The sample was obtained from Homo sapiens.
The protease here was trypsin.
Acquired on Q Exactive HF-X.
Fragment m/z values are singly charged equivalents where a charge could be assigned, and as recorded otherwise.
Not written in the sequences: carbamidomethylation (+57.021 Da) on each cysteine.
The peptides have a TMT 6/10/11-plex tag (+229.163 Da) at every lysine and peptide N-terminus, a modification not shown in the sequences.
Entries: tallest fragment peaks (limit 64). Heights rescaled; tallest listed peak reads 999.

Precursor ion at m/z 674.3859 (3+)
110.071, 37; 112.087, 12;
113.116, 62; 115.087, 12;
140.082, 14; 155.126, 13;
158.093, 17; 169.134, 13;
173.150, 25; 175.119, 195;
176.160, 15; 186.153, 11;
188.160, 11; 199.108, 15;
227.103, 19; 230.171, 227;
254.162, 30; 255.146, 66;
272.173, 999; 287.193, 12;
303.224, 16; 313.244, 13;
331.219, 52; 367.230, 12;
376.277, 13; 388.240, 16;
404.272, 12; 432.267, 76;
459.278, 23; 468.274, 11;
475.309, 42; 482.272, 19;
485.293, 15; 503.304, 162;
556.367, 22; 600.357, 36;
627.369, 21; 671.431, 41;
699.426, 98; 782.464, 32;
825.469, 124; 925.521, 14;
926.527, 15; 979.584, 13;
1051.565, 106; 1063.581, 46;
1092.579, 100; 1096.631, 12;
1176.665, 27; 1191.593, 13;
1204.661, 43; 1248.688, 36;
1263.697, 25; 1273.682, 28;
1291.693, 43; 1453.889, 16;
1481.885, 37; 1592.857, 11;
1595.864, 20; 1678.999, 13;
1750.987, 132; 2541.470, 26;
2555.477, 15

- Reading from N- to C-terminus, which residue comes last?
  R, arginine.

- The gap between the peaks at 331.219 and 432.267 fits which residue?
  They sit 101.048 apart, and that matches threonine (T) (residue mass 101.048).

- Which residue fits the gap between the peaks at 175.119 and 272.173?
  Observed 97.054, residue mass 97.053, matched to proline (P).

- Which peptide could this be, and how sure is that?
  TTAPVPEPTKPGDPR
Certainty: 0.99
Other contenders: -

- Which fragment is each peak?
  y(1) 175.119 | y(2) 272.173 | y(8) 1096.631 | b(1) 331.219 | b(2) 432.267 | b(3) 503.304 | b(4) 600.357 | b(5) 699.426 | b(7) 925.521 | y(1)-NH3 158.093 | y(2)-H2O 254.162 | y(2)-NH3 255.146 | b(3)-H2O 485.293 | a(1) 303.224 | a(2) 404.272 | a(3) 475.309 | a(5) 671.431 | internal PT 199.108 | internal PE 227.103 | internal PTK 556.367 | internal KPGD 627.369 | internal PEPTK 782.464 | internal PTKPGD 825.469 | Imm-R-NH3 112.087 | whole tag 230.171 | b(7) iso1 926.527

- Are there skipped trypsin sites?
  None were missed.